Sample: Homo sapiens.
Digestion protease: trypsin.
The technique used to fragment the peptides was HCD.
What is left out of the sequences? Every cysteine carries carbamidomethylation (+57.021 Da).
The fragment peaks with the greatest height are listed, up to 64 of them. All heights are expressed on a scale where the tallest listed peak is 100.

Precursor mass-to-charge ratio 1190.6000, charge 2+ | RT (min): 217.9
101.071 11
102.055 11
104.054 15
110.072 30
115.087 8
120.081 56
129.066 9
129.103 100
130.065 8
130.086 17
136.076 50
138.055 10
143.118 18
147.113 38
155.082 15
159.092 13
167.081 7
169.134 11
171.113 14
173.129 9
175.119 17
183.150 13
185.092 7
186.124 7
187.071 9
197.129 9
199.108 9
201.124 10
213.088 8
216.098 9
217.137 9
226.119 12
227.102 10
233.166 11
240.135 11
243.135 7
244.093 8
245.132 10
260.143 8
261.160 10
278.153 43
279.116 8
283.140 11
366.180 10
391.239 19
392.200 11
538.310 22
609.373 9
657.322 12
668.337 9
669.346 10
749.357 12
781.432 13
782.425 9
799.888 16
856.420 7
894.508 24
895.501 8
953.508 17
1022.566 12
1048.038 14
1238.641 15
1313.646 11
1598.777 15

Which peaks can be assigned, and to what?
147.113 y(1) +K, 278.153 y(2) +M, 391.239 y(3) +L, 538.310 y(4) +F, 669.346 y(5) +M, 782.425 y(6) +L, 1048.038 y(19)++, 171.113 b(2) +GL, 668.337 b(6), 781.432 b(7) +I, 894.508 b(8) +I, 1022.566 b(10) +GA, 1238.641 b(12) +TD, 1598.777 b(16), 799.888 b(16)++, 856.420 b(17)++ +L, 129.103 y(1)-H2O, 130.086 y(1)-NH3, 260.143 y(2)-H2O, 143.118 a(2), 392.200 LMF internal, 609.373 PERII internal, 102.055 imm E, 104.054 imm M, 120.081 imm F

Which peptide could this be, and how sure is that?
{"GLDPERIIGATDSSGELMFLMK": "99%"}